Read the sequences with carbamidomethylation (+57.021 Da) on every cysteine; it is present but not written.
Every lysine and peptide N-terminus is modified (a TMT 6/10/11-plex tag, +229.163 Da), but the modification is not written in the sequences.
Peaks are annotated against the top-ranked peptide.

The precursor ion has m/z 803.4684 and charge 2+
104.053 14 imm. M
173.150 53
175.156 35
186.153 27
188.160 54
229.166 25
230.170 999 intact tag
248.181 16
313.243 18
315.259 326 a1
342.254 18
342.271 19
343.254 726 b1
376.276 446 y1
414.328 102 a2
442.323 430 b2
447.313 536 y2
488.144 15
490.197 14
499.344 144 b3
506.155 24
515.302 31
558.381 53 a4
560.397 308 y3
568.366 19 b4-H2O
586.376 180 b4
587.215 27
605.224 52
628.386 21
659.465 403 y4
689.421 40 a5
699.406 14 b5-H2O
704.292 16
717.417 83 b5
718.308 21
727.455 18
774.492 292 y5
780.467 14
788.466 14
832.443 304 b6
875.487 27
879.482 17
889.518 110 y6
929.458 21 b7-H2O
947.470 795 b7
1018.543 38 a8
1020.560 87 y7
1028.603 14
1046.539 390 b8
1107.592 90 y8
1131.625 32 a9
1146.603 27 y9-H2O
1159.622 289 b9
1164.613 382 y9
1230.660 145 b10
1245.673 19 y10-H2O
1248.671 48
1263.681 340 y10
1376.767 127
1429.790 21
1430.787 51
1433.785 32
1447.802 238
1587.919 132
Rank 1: LVGSMDDVIAK (very strong)
Modifications: only the fixed ones
Chemical formula: C65[13C]8H126N14[15N]2O21S
Precursor mass error: +0.6 ppm
From protein: ATP synthase subunit beta (atpD, P63679)
Residues: 452-462
Precursor neutral mass: 1604.922 Da
Stretches of unproven order: none

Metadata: Sampled organism(s): Staphylococcus aureus. Recorded for this sample: tmt mix: ticagrelor doses and temperatures (2D thermal proteome profiling). Digest: trypsin. What were the spectra measured on? Q Exactive.